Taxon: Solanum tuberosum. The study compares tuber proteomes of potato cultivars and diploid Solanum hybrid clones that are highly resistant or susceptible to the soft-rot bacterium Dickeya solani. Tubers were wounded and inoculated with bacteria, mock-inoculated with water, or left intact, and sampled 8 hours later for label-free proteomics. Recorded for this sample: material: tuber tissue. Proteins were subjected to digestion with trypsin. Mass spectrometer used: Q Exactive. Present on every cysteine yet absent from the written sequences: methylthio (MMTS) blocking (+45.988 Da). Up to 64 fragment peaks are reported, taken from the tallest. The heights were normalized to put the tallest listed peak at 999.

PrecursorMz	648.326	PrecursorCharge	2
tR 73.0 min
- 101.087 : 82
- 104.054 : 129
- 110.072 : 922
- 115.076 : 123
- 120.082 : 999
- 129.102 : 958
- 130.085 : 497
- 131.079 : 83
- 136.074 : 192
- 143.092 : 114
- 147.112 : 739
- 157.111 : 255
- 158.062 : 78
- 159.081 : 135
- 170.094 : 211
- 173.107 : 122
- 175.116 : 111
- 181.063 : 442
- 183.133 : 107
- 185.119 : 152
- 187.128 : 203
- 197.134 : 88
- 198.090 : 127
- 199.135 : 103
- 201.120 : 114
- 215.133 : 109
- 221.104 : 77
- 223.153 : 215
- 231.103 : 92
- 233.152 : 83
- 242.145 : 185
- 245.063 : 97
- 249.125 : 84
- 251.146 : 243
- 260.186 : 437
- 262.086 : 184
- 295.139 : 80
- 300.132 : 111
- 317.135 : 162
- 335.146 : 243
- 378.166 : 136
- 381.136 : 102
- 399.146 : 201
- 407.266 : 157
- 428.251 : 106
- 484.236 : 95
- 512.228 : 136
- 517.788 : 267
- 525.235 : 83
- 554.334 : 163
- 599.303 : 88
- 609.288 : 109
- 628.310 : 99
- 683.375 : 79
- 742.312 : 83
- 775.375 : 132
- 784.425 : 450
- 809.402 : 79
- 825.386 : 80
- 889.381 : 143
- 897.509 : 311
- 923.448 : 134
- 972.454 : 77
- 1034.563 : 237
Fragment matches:
| m/z | ion |
|---|---|
| 147.112 | y1 +K |
| 407.266 | y3 +FL |
| 554.334 | y4 +F |
| 683.375 | y5 +E |
| 784.425 | y6 +T |
| 897.509 | y7 +I |
| 1034.563 | y8 +H |
| 517.788 | y8²⁺ |
| 262.086 | b2 +NM(+15.99) |
| 399.146 | b3 +H |
| 512.228 | b4 +I |
| 742.312 | b6 +TE |
| 889.381 | b7 +F |
| 129.102 | y1-H2O |
| 130.085 | y1-NH3 |
| 335.146 | b3-CH4SO |
| 381.136 | b3-H2O |
| 825.386 | b7-CH4SO |
| 972.454 | b8-CH4SO |
| 484.236 | a4 |
| 378.166 | int TEF |
| 525.235 | int TEFF |
| 104.054 | imm M |
| 110.072 | imm H |
| 120.082 | imm F |
Peptide matches:
1. NM(+15.99)HITEFFLK (confidence 0.99)
Monoisotopic mass: 1294.6380 Da
Bond coverage: 7 of 9
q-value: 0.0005
Measured neutral mass: 1294.637 Da